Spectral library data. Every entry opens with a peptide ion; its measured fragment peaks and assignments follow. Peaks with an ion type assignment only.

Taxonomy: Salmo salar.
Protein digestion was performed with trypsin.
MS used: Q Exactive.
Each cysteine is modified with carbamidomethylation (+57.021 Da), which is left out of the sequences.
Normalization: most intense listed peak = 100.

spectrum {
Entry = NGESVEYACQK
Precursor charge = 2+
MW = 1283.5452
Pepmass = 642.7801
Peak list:
155.045: 11 b2-NH3;
172.071: 52 b2;
258.144: 23 y2-NH3;
284.088: 22 b3-NH3;
289.098: 20 internal CQ;
301.114: 56 b3;
370.135: 44 b4-H2O;
435.203: 55 y3;
506.239: 68 y4;
669.302: 69 y5;
780.336: 16 y6-H2O;
798.341: 100 y6;
897.412: 18 y7;
984.440: 61 y8
}
Reliability: high